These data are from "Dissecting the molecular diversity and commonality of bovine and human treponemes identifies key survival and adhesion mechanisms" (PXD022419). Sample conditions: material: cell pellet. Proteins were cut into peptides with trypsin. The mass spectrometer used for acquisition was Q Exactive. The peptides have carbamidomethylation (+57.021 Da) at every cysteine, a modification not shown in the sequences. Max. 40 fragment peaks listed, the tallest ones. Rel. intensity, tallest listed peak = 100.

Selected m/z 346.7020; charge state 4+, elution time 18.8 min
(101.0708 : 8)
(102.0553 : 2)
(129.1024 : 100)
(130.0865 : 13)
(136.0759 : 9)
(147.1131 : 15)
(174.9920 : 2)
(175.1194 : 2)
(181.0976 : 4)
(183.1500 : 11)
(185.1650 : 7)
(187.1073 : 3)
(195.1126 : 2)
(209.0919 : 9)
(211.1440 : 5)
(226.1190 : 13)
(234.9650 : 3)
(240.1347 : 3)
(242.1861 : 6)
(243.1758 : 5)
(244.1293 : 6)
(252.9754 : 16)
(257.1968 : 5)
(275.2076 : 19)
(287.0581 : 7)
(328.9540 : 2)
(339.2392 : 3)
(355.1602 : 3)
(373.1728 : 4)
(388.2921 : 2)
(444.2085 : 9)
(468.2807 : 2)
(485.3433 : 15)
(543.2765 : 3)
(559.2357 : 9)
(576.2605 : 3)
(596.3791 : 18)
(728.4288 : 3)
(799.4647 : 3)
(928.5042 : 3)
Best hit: IVDKEADQPIKK [very high]
Monoisotopic mass: 1382.7769 Da; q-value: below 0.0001; Neutral mass: 1382.779 Da
Fragment matches:
(101.0708 : 8) "Imm-Q"
(102.0553 : 2) "Imm-E"
(129.1024 : 100) "y1-H2O"
(130.0865 : 13) "y1-NH3"
(136.0759 : 9) "?"
(147.1131 : 15) "y1"
(174.9920 : 2) "?"
(175.1194 : 2) "?"
(181.0976 : 4) "?"
(183.1500 : 11) "?"
(185.1650 : 7) "a2"
(187.1073 : 3) "?"
(195.1126 : 2) "?"
(209.0919 : 9) "?"
(211.1440 : 5) "?"
(226.1190 : 13) "?"
(234.9650 : 3) "?"
(240.1347 : 3) "?"
(242.1861 : 6) "?"
(243.1758 : 5) "y4²⁺"
(244.1293 : 6) "?"
(252.9754 : 16) "?"
(257.1968 : 5) "y2-H2O"
(275.2076 : 19) "y2"
(287.0581 : 7) "?"
(328.9540 : 2) "?"
(339.2392 : 3) "internal PIK"
(355.1602 : 3) "internal DKE-H2O"
(373.1728 : 4) "internal DKE"
(388.2921 : 2) "y3"
(444.2085 : 9) "internal DKEA"
(468.2807 : 2) "?"
(485.3433 : 15) "y4"
(543.2765 : 3) "?"
(559.2357 : 9) "?"
(576.2605 : 3) "?"
(596.3791 : 18) "y5-NH3"
(728.4288 : 3) "y6"
(799.4647 : 3) "y7"
(928.5042 : 3) "y8"